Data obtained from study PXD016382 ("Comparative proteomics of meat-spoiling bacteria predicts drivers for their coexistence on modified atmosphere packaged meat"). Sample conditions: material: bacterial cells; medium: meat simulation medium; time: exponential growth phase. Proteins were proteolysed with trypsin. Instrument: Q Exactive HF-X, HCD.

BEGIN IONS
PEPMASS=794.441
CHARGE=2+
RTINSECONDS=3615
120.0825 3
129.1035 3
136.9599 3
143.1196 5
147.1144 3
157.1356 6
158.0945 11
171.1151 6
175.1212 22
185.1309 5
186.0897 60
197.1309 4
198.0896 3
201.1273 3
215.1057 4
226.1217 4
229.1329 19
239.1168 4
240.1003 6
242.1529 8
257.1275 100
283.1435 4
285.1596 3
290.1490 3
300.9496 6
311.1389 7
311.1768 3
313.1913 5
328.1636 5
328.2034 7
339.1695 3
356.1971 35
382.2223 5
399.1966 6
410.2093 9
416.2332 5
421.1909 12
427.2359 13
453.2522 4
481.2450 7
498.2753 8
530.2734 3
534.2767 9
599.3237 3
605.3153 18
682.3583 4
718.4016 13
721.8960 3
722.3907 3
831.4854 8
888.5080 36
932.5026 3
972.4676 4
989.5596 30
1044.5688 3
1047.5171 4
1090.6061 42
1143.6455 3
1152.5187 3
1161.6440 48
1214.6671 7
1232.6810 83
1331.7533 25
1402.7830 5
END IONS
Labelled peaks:
mz,ion
175.1212,y(1)+
290.1490,y(2)+
421.1909,y(3)+
534.2767,y(4)+
605.3153,y(5)+
718.4016,y(6)+
831.4854,y(7)+
888.5080,y(8)+
989.5596,y(9)+
1090.6061,y(10)+
1161.6440,y(11)+
1232.6810,y(12)+
1331.7533,y(13)+
1402.7830,y(14)+
186.0897,b(2)+
257.1275,b(3)+
356.1971,b(4)+
427.2359,b(5)+
498.2753,b(6)+
599.3237,b(7)+
1214.6671,y(12)-H2O+
239.1168,b(3)-H2O+
240.1003,b(3)-NH3+
339.1695,b(4)-NH3+
410.2093,b(5)-NH3+
481.2450,b(6)-NH3+
682.3583,b(8)-H2O+
158.0945,a(2)+
229.1329,a(3)+
328.2034,a(4)+
143.1196,internal AV-CO
157.1356,internal IA-CO
171.1151,internal AV
185.1309,internal IA
242.1529,internal AAV
313.1913,internal AAVA
Leading candidate: NAAVAATTGLIAIMDR 0.99
Modifications: none; Monoisotopic mass: 1586.8450 Da; Matched intensity: 87%; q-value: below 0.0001